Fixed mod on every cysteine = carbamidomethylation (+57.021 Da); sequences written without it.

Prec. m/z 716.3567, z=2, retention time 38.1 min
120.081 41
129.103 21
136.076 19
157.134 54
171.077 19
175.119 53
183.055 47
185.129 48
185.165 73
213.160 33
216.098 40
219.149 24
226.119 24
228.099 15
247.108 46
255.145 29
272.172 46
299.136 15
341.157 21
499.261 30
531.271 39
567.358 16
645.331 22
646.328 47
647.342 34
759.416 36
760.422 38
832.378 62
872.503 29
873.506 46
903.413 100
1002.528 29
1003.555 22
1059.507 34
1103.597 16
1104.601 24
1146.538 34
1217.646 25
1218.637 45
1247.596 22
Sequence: ALTSGVAWDMQPR - 99%
Error: +0.8 ppm | Matched intensity: 37% | Backbone bonds with an ion: 8 of 12 | Protein match: WD40-like repeat/amidohydrolase domain protein (MXAN_0075, Q1DG65) | Residues: 52-64 | Organism: Myxococcus xanthus | Residues whose order the peaks leave open: A1-L2, G5-V6, W8-D9, M10-Q11
Fragment annotation:
120.081 41 unknown
129.103 21 unknown
136.076 19 unknown
157.134 54 a2
171.077 19 unknown
175.119 53 y1
183.055 47 unknown
185.129 48 b2
185.165 73 unknown
213.160 33 unknown
216.098 40 unknown
219.149 24 unknown
226.119 24 unknown
228.099 15 unknown
247.108 46 unknown
255.145 29 y2-NH3
272.172 46 y2
299.136 15 unknown
341.157 21 unknown
499.261 30 unknown
531.271 39 y4
567.358 16 unknown
645.331 22 unknown
646.328 47 unknown
647.342 34 unknown
759.416 36 unknown
760.422 38 unknown
832.378 62 y6
872.503 29 unknown
873.506 46 unknown
903.413 100 y7
1002.528 29 unknown
1003.555 22 unknown
1059.507 34 y9
1103.597 16 unknown
1104.601 24 unknown
1146.538 34 y10
1217.646 25 unknown
1218.637 45 unknown
1247.596 22 y11

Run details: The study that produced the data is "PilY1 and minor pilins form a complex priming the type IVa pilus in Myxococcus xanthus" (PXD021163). Sample origin: Myxococcus xanthus DK 1622. Proteolysis was carried out with trypsin. Data acquired on Q Exactive.